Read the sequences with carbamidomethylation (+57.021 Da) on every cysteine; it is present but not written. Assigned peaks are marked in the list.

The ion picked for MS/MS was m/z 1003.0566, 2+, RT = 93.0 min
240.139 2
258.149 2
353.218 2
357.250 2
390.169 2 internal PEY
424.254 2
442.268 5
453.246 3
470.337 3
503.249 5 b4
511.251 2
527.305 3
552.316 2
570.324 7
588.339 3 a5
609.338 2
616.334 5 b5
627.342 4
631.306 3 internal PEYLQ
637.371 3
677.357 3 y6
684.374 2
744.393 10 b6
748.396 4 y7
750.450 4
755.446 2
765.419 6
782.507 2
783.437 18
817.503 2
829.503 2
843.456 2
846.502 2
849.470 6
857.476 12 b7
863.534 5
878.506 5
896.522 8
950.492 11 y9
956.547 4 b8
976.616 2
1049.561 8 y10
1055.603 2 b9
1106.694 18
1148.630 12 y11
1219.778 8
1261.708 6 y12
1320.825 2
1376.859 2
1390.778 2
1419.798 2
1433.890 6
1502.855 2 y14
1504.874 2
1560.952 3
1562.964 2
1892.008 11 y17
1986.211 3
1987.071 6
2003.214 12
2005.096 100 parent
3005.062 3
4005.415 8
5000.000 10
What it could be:
  IPEYLQIVVTTANSLSTR	99%
PTMs: none; Precursor mass error: +4.7 ppm; Share of listed intensity explained: 51%; Bond coverage: 9 of 17; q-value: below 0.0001; Residues whose order the peaks leave open: P2-Y4, N13-R18

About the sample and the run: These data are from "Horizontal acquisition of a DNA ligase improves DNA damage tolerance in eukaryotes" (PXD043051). organism=Adineta vaga. Recorded for this sample: material: whole animal soluble protein extract. Protease for the digest: trypsin. Tandem mass spectra were obtained on timsTOF Pro.